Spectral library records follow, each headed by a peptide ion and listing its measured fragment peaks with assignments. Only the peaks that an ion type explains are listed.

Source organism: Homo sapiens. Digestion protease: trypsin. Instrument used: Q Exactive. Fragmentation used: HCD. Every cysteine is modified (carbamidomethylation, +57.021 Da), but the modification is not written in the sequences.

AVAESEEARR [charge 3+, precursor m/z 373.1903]
84.05 25 Imm-E-H2O
102.06 28 Imm-E
112.09 13 Imm-R-NH3
143.12 100 a2
158.09 7 y1-NH3
171.11 29 b2
175.12 58 y1
201.63 6 y3++
266.15 6 y4++
429.71 5 y7-H2O++
438.71 11 y7++
474.23 62 y8++
514.28 7 y4-NH3
730.35 11 y6-NH3
Match confidence: confident

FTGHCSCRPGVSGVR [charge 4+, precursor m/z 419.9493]
120.08 100 Imm-F
133.04 6 Imm-C(cam)
158.09 14 y1-NH3
159.08 6 int(TG)
167.09 5 int(GH-CO)
175.12 31 y1
195.09 11 int(GH)
221.13 5 a2
331.21 6 y3
418.24 5 y4
457.88 11 y12+++
537.78 12 y10++
617.79 39 y11++
671.38 13 y7
Match confidence: confident

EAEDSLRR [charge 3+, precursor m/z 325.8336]
84.05 65 Imm-E-H2O
86.10 100 Imm-L/I
102.06 37 a1
112.09 17 Imm-R-NH3
173.09 8 a2
175.12 38 y1
183.08 12 b2-H2O
266.17 51 y4++
314.19 12 y2-NH3
323.69 22 y5++
379.20 40 y6-H2O++
388.21 22 y6++
423.73 8 y7++
Match confidence: confident